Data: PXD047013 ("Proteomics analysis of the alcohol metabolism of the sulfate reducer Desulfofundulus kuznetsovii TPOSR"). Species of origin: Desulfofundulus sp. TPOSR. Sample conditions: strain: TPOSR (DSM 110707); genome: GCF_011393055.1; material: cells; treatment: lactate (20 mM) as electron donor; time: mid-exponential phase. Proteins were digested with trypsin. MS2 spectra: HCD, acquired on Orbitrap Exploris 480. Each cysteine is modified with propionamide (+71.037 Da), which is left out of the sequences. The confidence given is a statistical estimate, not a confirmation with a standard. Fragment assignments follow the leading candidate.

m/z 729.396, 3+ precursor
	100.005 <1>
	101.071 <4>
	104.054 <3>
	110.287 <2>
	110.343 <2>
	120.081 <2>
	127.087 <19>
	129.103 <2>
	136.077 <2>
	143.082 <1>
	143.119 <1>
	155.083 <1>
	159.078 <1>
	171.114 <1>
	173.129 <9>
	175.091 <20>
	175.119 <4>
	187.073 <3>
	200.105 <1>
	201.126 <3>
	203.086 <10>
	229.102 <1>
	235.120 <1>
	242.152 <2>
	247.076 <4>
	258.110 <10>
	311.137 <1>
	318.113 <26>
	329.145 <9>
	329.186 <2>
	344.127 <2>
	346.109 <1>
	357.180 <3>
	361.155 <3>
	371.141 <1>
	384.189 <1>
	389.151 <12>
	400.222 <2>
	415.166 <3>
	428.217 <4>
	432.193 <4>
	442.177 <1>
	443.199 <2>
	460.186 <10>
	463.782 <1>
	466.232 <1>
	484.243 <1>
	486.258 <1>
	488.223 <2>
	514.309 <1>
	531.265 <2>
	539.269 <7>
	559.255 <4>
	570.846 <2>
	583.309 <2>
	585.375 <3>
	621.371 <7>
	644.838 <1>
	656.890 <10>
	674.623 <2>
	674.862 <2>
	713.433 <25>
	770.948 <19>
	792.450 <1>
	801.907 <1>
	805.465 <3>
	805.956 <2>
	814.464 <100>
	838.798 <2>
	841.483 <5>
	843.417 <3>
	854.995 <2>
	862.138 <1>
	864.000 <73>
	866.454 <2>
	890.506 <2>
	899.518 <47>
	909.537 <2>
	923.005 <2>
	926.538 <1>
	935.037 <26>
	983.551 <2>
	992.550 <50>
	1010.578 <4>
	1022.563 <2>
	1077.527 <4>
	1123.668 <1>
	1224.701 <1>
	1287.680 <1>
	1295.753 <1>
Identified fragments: 175.119 (y1) | 585.375 (y5) | 463.782 (y8++) | 514.309 (y9++) | 570.846 (y10++) | 621.371 (y11++) | 656.890 (y12++) | 713.433 (y13++) | 770.948 (y14++) | 814.464 (y15++) | 864.000 (y16++) | 899.518 (y17++) | 935.037 (y18++) | 992.550 (y19++) | 203.086 (b2) | 318.113 (b3) | 389.151 (b4) | 460.186 (b5) | 559.255 (b6) | 909.537 (y8-NH3) | 1010.578 (y9-NH3) | 1123.668 (y10-NH3) | 1224.701 (y11-NH3) | 1295.753 (y12-NH3) | 805.465 (y15-H2O++) | 805.956 (y15-NH3++) | 854.995 (y16-H2O++) | 890.506 (y17-H2O++) | 983.551 (y19-H2O++) | 371.141 (b4-H2O) | 442.177 (b5-H2O) | 175.091 (a2) | 361.155 (a4) | 432.193 (a5) | 531.265 (a6) | 143.082 (internal AA) | 143.119 (internal AV-CO) | 159.078 (internal TG) | 171.114 (internal AV) | 187.073 (internal DA) | 242.152 (internal AAV) | 247.076 (internal MD) | 258.110 (internal DAA) | 329.186 (internal AAVS) | 357.180 (internal DAAV) | 400.222 (internal ITGQ) | 101.071 (Q immonium) | 104.054 (M immonium)
Match: AMDAAVSDLATITGQRPVITR
Confidence in the match: 99%
PTMs: none
Elemental formula: C92H160N28O31S
Monoisotopic mass: 2185.1525 Da
Matched intensity: 82%
Backbone bonds with an ion: 14 of 20
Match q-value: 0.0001
Measured neutral mass: 2185.166 Da
Order taken from the database: A1-M2, G14-R16, P17-T20